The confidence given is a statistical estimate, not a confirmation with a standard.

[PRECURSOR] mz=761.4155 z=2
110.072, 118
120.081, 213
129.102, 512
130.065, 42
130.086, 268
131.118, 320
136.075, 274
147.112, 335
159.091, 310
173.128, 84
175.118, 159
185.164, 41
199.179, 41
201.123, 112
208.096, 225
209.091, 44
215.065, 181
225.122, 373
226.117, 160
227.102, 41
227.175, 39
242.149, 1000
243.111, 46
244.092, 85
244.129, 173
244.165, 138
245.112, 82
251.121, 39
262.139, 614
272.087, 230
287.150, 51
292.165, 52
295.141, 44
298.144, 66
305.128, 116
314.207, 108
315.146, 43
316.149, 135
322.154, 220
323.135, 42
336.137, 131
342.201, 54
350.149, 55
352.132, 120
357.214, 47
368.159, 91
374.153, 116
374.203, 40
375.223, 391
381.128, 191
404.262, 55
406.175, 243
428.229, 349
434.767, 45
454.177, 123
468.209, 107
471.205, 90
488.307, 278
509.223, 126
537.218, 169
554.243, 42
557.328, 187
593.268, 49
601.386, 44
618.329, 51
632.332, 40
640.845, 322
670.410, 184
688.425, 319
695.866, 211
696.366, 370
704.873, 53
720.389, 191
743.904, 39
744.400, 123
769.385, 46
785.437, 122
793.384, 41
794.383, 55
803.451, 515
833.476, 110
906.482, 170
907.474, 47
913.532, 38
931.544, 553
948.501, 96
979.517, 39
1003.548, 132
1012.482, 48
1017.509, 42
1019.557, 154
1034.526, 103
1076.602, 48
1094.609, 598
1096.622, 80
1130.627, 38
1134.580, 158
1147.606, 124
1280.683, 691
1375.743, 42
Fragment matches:
147.112 y1 +K
262.139 y2 +D
375.223 y3 +L
488.307 y4 +L
601.386 y5 +L
688.425 y6 +S
803.451 y7 +D
931.544 y8 +K
1094.609 y9 +Y
1280.683 y10 +W
640.845 y10^2
704.873 y11^2 +Q
242.149 b2 +IQ
428.229 b3 +W
1034.526 b8
1147.606 b9 +L
129.102 y1-H2O
130.086 y1-NH3
244.129 y2-H2O
245.112 y2-NH3
357.214 y3-H2O
670.410 y6-H2O
785.437 y7-H2O
913.532 y8-H2O
1076.602 y9-H2O
632.332 y10-NH3^2
695.866 y11-H2O^2
696.366 y11-NH3^2
225.122 b2-NH3
1017.509 b8-NH3
173.128 int(SL-CO)
199.179 int(LL-CO)
201.123 int(SL)
227.175 int(LL)
287.150 int(QW-CO)
292.165 int(YK)
314.207 int(SLL)
315.146 int(QW)
316.149 int(DSL)
322.154 int(WY-CO)
342.201 int(LLD)
350.149 int(WY)
593.268 int(WYKD)
136.075 Y immonium
159.091 W immonium
Ranked matches:
* IQWYKDSLLLDK 0.99
Modifications: none
Chemical formula: C72H112N16O20
Explained intensity: 64%
Bond coverage: 11 of 11
Organism: Homo sapiens
Neutral mass: 1520.816 Da

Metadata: Species of origin: Homo sapiens. Digestion enzyme: trypsin. The experiment used HCD for fragmentation.